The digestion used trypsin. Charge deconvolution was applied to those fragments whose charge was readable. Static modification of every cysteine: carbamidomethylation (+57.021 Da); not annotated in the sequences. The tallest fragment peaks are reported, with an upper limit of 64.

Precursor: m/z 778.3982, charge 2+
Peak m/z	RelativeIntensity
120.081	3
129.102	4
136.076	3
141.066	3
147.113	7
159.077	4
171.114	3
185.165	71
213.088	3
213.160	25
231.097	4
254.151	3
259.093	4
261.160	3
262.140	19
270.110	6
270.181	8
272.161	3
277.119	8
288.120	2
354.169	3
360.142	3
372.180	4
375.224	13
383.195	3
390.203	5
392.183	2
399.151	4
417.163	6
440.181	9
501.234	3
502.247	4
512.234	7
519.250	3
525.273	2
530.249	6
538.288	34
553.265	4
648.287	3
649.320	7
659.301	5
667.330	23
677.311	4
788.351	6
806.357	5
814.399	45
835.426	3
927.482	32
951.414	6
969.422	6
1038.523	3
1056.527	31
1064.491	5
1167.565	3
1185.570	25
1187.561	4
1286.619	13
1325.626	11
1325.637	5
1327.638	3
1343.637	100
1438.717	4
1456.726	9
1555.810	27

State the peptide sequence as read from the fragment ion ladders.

The 2+ precursor ion, m/z 778.3982, has neutral mass 1554.782 Da.

From the C-terminus, the y series, with water plus one proton (19.018) as its origin:
y1 147.113: +128.095 = K
y2 262.140: +115.027 = D
y3 375.224: +113.084 = L/I
y4 538.288: +163.064 = Y
y5 667.330: +129.042 = E
y6 814.399: +147.069 = F
y7 927.482: +113.083 = L/I
y8 1056.527: +129.045 = E
y9 1185.570: +129.043 = E
y10 1286.619: +101.049 = T
y11 1343.637: +57.018 = G
y12 1456.726: +113.089 = L/I
Subtract the last y ion from the whole peptide (MH+): 99.06 = V

The b series is read from the N-terminus and starts from a proton (1.007):
b2 213.160: +212.153 = perhaps L/I + V (order unknown)
b3 270.181: +57.021 = G

Assigned peptide VLGTEELFEYLDK, theoretical mass 1554.782 Da. Note that the steps do not separate L from I.

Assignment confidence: 99%
Fragment assignments:
| m/z | ion |
|---|---|
| 120.081 | imm(F) |
| 129.102 | y(1)-H2O |
| 136.076 | imm(Y) |
| 141.066 | internal GT-H2O |
| 147.113 | y(1) |
| 159.077 | internal GT |
| 171.114 | internal LG |
| 185.165 | a(2) |
| 213.088 | internal TE-H2O |
| 213.160 | b(2) |
| 231.097 | internal TE |
| 254.151 | internal LGT-H2O |
| 259.093 | internal EE |
| 261.160 | internal LF |
| 262.140 | y(2) |
| 270.110 | internal GTE-H2O |
| 270.181 | b(3) |
| 272.161 | internal LGT |
| 277.119 | internal FE |
| 288.120 | internal GTE |
| 354.169 | internal EEL-H2O |
| 360.142 | internal TEE |
| 372.180 | internal EEL |
| 375.224 | y(3) |
| 390.203 | internal ELF |
| 392.183 | internal YLD |
| 417.163 | internal GTEE |
| 440.181 | internal FEY |
| 519.250 | internal EELF |
| 538.288 | y(4) |
| 553.265 | internal LFEY |
| 649.320 | y(5)-H2O |
| 667.330 | y(5) |
| 814.399 | y(6) |
| 927.482 | y(7) |
| 1038.523 | y(8)-H2O |
| 1056.527 | y(8) |
| 1167.565 | y(9)-H2O |
| 1185.570 | y(9) |
| 1286.619 | y(10) |
| 1325.626 | y(11)-H2O |
| 1343.637 | y(11) |
| 1438.717 | y(12)-H2O |
| 1456.726 | y(12) |